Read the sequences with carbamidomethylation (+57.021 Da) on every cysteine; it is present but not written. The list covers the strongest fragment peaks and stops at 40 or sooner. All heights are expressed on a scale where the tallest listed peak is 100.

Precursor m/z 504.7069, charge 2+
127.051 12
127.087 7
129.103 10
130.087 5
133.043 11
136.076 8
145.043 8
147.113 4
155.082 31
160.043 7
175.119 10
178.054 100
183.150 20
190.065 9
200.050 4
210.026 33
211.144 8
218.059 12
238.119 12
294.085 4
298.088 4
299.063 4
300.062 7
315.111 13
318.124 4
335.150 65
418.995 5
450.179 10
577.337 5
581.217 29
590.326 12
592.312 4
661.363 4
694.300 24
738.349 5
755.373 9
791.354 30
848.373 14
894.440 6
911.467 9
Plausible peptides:
- CGPLMDCR - almost certain, 99%
Explained intensity: 52% | Bonds covered: 7 of 7 | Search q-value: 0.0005 | Protein's organism: Homo sapiens | Order not shown by the fragments: none
Fragment ions:
- 127.087: internal-GP-CO
- 133.043: a1
- 155.082: internal-GP
- 175.119: y1
- 183.150: internal-PL-CO
- 190.065: a2
- 200.050: b2-H2O
- 211.144: internal-PL
- 218.059: b2
- 315.111: b3
- 318.124: y2-NH3
- 335.150: y2
- 450.179: y3
- 581.217: y4
- 694.300: y5
- 791.354: y6
- 848.373: y7

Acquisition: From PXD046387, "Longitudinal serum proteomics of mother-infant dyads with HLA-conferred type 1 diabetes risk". Organism(s): Homo sapiens. Sample conditions: material: serum; clinical group: HLA-conferred type 1 diabetes risk. Digest: trypsin. Tandem mass spectra were obtained on Q Exactive HF by means of HCD fragmentation.